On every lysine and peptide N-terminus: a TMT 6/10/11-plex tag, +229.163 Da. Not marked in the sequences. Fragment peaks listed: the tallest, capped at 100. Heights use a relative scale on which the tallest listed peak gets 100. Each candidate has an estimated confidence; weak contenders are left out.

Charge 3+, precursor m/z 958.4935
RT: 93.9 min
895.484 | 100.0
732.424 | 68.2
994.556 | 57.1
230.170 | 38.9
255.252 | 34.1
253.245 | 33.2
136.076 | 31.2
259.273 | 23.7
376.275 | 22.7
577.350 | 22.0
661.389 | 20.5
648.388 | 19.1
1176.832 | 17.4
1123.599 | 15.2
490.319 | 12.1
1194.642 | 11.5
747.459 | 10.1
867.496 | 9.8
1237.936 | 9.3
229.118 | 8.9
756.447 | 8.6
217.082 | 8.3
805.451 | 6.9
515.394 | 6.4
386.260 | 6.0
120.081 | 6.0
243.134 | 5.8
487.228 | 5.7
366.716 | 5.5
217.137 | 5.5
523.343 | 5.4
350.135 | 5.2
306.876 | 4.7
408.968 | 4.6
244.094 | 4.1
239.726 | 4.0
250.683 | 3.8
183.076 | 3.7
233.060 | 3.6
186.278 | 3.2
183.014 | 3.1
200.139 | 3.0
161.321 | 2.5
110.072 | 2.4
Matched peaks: 376.275 y1+ +K, 490.319 y2+ +N, 577.350 y3+ +S, 648.388 y4+ +A, 747.459 y5+ +V, 386.260 b2+ +GV, 661.389 b4+ +FQ, 732.424 b5+ +A, 895.484 b6+ +Y, 994.556 b7+ +V, 1123.599 b8+ +E, 1194.642 b9+ +A, 867.496 a6+, 217.082 internal SE, 229.118 internal VE, 243.134 internal EI, 120.081 immonium F, 136.076 immonium Y, 230.170 tag ion
Suggested sequence: GVFQAYVEASEIMLEDDVASNK
Assignment confidence: 0.99
Lower-ranked matches: nothing close
Mods: only the fixed ones
Monoisotopic mass: 2872.4570 Da
Bonds covered: 12 of 21
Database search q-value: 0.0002
Organism: Pisum sativum

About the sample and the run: Species sampled: Lathyrus oleraceus subsp. oleraceus. The sample: material: seed protein isolate. Digestion protease: trypsin. The instrument in this experiment was Q Exactive.